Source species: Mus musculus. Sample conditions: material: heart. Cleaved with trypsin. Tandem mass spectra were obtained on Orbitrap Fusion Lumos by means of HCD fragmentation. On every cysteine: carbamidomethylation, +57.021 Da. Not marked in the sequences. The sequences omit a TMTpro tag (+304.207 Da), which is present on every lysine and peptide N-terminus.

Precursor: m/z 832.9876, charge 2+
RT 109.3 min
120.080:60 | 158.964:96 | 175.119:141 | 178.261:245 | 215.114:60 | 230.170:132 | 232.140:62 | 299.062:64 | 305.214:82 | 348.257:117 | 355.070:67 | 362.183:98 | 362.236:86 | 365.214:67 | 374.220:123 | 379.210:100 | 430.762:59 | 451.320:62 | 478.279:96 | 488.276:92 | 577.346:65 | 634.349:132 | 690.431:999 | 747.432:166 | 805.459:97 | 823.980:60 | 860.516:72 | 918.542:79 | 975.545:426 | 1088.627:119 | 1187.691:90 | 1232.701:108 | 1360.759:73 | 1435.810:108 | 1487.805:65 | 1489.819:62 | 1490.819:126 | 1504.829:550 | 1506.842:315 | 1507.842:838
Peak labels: 120.08 [immonium F] | 175.12 [y1] | 215.11 [y2-NH3] | 232.14 [y2] | 305.21 [tag ion] | 362.18 [y3-NH3] | 362.24 [b1] | 379.21 [y3] | 478.28 [y4] | 577.35 [y5] | 634.35 [b4] | 690.43 [y6] | 747.43 [b5] | 805.46 [y7] | 823.98 [prec-H2O²⁺] | 860.52 [b6] | 918.54 [y8] | 975.55 [b7] | 1088.63 [b8] | 1187.69 [b9] | 1232.70 [y11]
Ranked matches: {"GANSLLDLVVFGR": "99%"}
Molecular formula: C69[13C]7H126N18[15N]2O21
Monoisotopic mass: 1663.9582 Da
Mass error: +1.5 ppm
Explained intensity: 50%
Cleavages seen: 11 of 12
Protein's organism: Mus musculus
Termini: one end was not made by the enzyme
Residues the ladder does not order: N3-S4